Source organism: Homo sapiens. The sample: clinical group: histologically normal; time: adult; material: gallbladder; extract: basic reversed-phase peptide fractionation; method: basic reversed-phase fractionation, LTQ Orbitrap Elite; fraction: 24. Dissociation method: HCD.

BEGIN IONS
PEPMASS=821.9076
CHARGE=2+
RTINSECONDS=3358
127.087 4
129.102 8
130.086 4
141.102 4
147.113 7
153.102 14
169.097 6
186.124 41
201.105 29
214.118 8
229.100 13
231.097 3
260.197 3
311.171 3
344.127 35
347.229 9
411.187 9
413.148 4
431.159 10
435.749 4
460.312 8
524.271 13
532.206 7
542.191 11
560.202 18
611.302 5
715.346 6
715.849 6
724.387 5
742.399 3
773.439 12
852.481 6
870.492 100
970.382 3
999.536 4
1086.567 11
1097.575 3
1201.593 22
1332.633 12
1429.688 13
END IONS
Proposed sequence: NVPMDSEPPSEISLK (confident)
PTMs: none
Chemical formula: C70H115N17O26S
Monoisotopic mass: 1641.7920 Da
Taxon: Homo sapiens
Precursor neutral mass: 1641.801 Da
Order not fixed by the main ion series: N1-V2, P9-E11
Marked peaks: 147.11 = y1, 260.20 = y2, 347.23 = y3, 460.31 = y4, 773.44 = y7, 870.49 = y8, 435.75 = y8++, 999.54 = y9, 1086.57 = y10, 1201.59 = y11, 1332.63 = y12, 1429.69 = y13, 715.35 = y13++, 214.12 = b2, 311.17 = b3, 129.10 = y1-H2O, 130.09 = y1-NH3, 852.48 = y8-H2O, 186.12 = a2, 201.11 = internal-PM-CO, 229.10 = internal-PM, 344.13 = internal-PMD, 411.19 = internal-SEPP, 431.16 = internal-PMDS, 524.27 = internal-PPSEI, 560.20 = internal-PMDSE, 611.30 = internal-PPSEIS, 715.85 = y13++ isotope